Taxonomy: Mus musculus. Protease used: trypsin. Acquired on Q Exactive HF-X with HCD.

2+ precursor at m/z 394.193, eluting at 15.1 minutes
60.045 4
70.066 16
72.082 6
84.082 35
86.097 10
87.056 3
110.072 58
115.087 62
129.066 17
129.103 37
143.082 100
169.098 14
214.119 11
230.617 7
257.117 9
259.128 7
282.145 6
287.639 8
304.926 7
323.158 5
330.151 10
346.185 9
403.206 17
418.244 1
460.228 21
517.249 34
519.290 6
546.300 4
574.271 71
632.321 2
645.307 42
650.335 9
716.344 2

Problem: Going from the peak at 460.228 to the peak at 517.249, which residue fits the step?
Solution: Observed difference: 57.021. Matching residue: glycine (G). Residue mass: 57.021.

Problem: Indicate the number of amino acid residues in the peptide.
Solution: 11 amino acid residues.

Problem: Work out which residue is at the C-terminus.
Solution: Arginine, written R.

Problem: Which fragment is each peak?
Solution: 346.185 is y4, 403.206 is y5 +G, 460.228 is y6 +G, 230.617 is y6²⁺, 517.249 is y7 +G, 259.128 is y7²⁺, 574.271 is y8 +G, 287.639 is y8²⁺, 645.307 is y9 +A, 323.158 is y9²⁺, 716.344 is y10 +A, 143.082 is b2 +AA, 214.119 is b3 +A, 115.087 is a2, 129.066 is internal AG

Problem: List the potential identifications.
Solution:
#1 AAAGGGGGGGR, almost certain, 99%

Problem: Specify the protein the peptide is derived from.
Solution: Heterogeneous nuclear ribonucleoprotein L (Hnrnpl, Q8R081), residues 36 to 46.